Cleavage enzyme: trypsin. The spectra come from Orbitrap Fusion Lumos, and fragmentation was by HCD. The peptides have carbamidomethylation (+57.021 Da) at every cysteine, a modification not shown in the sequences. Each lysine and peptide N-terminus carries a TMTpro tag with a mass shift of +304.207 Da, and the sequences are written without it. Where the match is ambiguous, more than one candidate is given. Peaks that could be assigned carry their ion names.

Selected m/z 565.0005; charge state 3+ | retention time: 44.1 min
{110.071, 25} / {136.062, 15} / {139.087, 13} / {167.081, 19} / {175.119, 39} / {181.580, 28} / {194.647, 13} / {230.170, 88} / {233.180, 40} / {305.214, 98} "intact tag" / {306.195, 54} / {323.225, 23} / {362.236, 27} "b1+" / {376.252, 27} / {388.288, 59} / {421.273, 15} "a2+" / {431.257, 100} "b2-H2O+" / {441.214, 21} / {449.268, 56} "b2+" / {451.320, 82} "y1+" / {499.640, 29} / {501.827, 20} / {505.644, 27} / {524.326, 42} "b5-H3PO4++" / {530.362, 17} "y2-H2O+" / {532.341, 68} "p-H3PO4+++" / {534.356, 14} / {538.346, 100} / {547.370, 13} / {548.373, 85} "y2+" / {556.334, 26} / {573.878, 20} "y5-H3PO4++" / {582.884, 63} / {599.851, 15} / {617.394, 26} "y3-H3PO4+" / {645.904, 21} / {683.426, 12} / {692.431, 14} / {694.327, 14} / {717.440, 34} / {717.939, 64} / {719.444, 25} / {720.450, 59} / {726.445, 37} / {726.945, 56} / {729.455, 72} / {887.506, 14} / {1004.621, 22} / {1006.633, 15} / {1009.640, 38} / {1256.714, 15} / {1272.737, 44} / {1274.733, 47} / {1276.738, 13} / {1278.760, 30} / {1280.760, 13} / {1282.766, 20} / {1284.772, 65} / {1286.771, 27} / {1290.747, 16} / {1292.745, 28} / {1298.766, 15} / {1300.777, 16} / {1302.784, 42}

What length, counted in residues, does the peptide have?
It contains 7 residues.

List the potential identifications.
GSPKS(ph)PK
Est. probability: 90%
Lower-ranked matches: GS(ph)PKSPK (confidence 5%)
The doubt is over which residue is modified.